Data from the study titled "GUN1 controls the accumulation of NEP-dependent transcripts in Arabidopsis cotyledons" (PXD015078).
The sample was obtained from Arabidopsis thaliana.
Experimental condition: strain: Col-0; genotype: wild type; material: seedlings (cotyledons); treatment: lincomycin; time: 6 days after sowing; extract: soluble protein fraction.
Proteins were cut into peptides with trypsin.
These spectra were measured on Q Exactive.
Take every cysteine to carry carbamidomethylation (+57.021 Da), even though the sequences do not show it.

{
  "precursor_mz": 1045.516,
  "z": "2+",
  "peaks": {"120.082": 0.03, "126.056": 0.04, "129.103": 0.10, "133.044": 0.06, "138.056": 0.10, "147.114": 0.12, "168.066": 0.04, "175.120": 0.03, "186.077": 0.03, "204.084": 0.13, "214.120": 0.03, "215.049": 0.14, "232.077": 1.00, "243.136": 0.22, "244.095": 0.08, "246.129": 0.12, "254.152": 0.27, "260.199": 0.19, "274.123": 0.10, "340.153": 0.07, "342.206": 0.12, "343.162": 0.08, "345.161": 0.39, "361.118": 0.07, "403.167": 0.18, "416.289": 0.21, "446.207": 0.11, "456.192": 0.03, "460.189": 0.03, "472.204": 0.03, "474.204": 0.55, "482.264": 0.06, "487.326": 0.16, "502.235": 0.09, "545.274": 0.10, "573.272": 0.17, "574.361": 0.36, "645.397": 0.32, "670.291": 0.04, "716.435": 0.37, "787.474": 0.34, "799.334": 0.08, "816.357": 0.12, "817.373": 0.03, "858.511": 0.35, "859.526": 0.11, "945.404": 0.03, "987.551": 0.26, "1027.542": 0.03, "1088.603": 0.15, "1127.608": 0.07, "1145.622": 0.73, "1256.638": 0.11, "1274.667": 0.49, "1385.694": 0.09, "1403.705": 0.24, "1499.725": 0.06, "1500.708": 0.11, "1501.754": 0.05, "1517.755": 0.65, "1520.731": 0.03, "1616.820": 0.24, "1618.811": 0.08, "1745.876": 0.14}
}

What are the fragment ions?
147.114 (y1 +K), 260.199 (y2 +I), 416.289 (y4 +GV), 487.326 (y5 +A), 574.361 (y6 +S), 645.397 (y7 +A), 716.435 (y8 +A), 787.474 (y9 +A), 858.511 (y10 +A), 987.551 (y11 +E), 1088.603 (y12 +T), 1145.622 (y13 +G), 1274.667 (y14 +E), 1403.705 (y15 +E), 1517.755 (y16 +N), 1616.820 (y17 +V), 1745.876 (y18 +E), 232.077 (b2 +AC), 345.161 (b3 +I), 474.204 (b4 +E), 573.272 (b5 +V), 816.357 (b7 +NE), 945.404 (b8 +E), 129.103 (y1-H2O), 1127.608 (y13-H2O), 1385.694 (y15-H2O), 456.192 (b4-H2O), 670.291 (b6-NH3), 799.334 (b7-NH3), 204.084 (a2), 446.207 (a4), 214.120 (VN internal), 243.136 (IE internal), 244.095 (NE internal), 246.129 (CI-CO internal), 274.123 (CI internal), 342.206 (IEV internal), 343.162 (EVN internal), 403.167 (CIE internal), 472.204 (EVNE internal), 502.235 (CIEV internal), 133.044 (Imm-C(cam))

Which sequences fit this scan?
ACIEVNEEGTEAAAASAGVIK
Estimated confidence: 0.99
Lower-ranked matches: none close

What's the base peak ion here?
What appears at m/z 232.077 is b2, namely the first 2 residues (AC), charge 1+.

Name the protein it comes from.
Serpin-ZX (At1g47710, Q9S7T8), residues 329 to 349; number of other genes with the same peptide: 3.

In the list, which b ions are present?
b2, b3, b4, b5, b7 and b8.